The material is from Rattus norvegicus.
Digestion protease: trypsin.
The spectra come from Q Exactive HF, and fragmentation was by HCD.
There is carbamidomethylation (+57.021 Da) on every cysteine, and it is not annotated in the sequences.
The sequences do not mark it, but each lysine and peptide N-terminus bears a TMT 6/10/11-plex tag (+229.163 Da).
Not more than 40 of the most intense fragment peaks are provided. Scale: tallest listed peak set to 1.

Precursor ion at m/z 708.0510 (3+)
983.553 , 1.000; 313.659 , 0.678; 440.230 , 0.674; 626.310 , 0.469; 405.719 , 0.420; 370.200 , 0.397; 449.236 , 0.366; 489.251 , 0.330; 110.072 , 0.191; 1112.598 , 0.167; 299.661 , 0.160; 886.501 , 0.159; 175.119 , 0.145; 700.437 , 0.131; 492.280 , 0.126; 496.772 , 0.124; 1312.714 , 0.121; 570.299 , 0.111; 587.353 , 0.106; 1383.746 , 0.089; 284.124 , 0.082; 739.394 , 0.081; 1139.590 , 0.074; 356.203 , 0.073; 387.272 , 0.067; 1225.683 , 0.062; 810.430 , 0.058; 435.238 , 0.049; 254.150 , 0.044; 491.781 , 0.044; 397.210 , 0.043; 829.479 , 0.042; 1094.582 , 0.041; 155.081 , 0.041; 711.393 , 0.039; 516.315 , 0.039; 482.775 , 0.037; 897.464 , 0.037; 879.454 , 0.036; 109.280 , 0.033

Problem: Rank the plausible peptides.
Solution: GSDHLASLEPGELAELVR
Conf.: 99%

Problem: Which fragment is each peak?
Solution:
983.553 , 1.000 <y9>; 313.659 , 0.678 <b4 2+>; 440.230 , 0.674 <b7-H2O 2+>; 626.310 , 0.469 <b4>; 405.719 , 0.420 <b6 2+>; 370.200 , 0.397 <b5 2+>; 449.236 , 0.366 <b7 2+>; 489.251 , 0.330 <b3>; 110.072 , 0.191 <immonium H>; 1112.598 , 0.167 <y10>; 299.661 , 0.160 <?>; 886.501 , 0.159 <y8>; 175.119 , 0.145 <y1>; 700.437 , 0.131 <y6>; 492.280 , 0.126 <y9 2+>; 496.772 , 0.124 <b8-H2O 2+>; 1312.714 , 0.121 <y12>; 570.299 , 0.111 <b9 2+>; 587.353 , 0.106 <y5>; 1383.746 , 0.089 <y13>; 284.124 , 0.082 <EPG internal>; 739.394 , 0.081 <b5>; 1139.590 , 0.074 <b9>; 356.203 , 0.073 <?>; 387.272 , 0.067 <y3>; 1225.683 , 0.062 <y11>; 810.430 , 0.058 <b6>; 435.238 , 0.049 <y8-NH3 2+>; 254.150 , 0.044 <?>; 491.781 , 0.044 <?>; 397.210 , 0.043 <LEPG internal>; 829.479 , 0.042 <y7>; 1094.582 , 0.041 <y10-H2O>; 155.081 , 0.041 <PG internal>; 711.393 , 0.039 <?>; 516.315 , 0.039 <y4>; 482.775 , 0.037 <?>; 897.464 , 0.037 <b7>; 879.454 , 0.036 <b7-H2O>; 109.280 , 0.033 <?>

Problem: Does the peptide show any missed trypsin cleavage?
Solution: It has none.

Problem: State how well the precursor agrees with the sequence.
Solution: The deviation from the calculated m/z of 708.0496 is +2.0 ppm.